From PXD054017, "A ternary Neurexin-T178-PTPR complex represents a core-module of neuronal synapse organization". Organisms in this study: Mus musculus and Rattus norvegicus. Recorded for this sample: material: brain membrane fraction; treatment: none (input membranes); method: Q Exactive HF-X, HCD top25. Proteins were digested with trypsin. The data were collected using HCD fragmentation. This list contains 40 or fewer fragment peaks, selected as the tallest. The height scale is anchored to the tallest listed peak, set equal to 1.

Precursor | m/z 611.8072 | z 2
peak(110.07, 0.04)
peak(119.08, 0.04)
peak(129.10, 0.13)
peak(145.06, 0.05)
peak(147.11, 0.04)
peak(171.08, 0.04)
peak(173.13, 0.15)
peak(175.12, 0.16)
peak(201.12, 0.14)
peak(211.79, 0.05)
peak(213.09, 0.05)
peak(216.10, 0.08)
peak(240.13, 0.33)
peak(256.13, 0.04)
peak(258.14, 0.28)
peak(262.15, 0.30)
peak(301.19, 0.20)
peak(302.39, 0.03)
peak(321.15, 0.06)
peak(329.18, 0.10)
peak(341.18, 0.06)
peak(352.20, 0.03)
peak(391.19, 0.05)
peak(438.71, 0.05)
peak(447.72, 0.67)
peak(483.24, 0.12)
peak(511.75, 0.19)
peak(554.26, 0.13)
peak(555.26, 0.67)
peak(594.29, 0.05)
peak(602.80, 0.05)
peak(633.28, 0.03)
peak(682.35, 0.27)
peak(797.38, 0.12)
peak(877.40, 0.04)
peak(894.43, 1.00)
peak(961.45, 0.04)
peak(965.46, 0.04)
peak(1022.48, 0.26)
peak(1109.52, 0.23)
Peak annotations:
  145.06 int SG
  173.13 a2
  175.12 y1
  201.12 b2
  213.09 int PD
  216.10 int SGA
  240.13 b3-18
  258.14 b3
  262.15 y2
  301.19 a4
  329.18 b4
  341.18 int PDK
  391.19 y3
  438.71 y7-18^2
  447.72 y7^2
  483.24 y8^2
  511.75 y9^2
  554.26 y4
  555.26 y10^2
  602.80 precursor-18^2
  633.28 int PDKYE
  682.35 y5
  797.38 y6
  877.40 y7-17
  894.43 y7
  961.45 b9
  965.46 y8
  1022.48 y9
  1109.52 y10
Best hit: ISGAPDKYESR, very strong, 99%
Mods: none
Molecular formula: C52H83N15O19
Theoretical neutral mass: 1221.5990 Da
Mass error: +0.7 ppm
Cleavages seen: 10 of 10
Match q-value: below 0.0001
Order not fixed by the main ion series: none